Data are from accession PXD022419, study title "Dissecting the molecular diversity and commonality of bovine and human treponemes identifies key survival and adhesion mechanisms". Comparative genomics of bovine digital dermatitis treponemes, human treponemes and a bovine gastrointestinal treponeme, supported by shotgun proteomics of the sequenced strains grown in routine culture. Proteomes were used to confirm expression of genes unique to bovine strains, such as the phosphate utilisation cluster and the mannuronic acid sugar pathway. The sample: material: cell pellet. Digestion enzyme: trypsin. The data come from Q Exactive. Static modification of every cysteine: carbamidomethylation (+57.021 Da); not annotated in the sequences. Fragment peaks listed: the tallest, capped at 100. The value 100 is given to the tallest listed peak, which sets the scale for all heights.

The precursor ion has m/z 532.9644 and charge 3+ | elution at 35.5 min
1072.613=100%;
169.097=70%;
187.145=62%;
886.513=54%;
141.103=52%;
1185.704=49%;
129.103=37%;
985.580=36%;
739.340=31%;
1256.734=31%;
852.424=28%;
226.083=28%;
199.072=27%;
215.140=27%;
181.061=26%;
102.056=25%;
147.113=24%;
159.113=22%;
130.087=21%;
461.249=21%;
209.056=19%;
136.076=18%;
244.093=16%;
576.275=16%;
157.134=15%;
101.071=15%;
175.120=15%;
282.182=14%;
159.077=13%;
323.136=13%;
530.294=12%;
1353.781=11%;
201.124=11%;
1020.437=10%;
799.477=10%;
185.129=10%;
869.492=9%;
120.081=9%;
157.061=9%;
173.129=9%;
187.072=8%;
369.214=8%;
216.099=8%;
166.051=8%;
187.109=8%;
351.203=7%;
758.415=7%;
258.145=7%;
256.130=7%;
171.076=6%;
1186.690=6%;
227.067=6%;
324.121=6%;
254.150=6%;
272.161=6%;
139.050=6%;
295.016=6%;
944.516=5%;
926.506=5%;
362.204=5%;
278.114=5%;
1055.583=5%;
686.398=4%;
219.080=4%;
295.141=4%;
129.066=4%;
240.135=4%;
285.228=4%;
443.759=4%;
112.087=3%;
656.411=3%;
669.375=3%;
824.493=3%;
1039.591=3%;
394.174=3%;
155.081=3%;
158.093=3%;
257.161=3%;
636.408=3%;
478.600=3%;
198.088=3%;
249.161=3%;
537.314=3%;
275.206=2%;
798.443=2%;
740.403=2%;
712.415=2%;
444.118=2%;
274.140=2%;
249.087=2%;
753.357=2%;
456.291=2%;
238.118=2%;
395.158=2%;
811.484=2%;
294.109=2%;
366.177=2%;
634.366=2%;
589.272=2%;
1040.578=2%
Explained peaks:
mz,ion
1072.613,y10
886.513,y8
1185.704,y11
129.103,y1-H2O
985.580,y9
1256.734,y12
226.083,b2-H2O
102.056,a1
147.113,y1
130.087,y1-NH3
244.093,b2
101.071,immonium Q
282.182,PAL internal
323.136,b3-H2O
530.294,y5
1353.781,y13
799.477,y7
869.492,y8-NH3
369.214,PALS internal
216.099,a2
258.145,y2-NH3
256.130,PAS internal
227.067,b2-NH3
324.121,b3-NH3
254.150,ALS-H2O internal
272.161,ALS internal
362.204,y3
1055.583,y10-NH3
686.398,y6
443.759,y8^2
112.087,immonium R-NH3
669.375,y6-NH3
394.174,b4-H2O
257.161,y2-H2O
274.140,SVS internal
456.291,VSLR internal
238.118,PAS-H2O internal
395.158,b4-NH3
First choice: ENPALSVSLRPASQK
How sure: firm, 99%
Calculated monoisotopic mass: 1595.8631 Da; Mass error: +5.2 ppm; Bonds covered: 11 of 14; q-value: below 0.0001; Source protein: Uncharacterized protein (HMPREF9195_01290, A0AA87TF21); Location: 166-180; Observed mass: 1595.871 Da; Stretches of unproven order: E1-N2, P11-A12, S13-Q14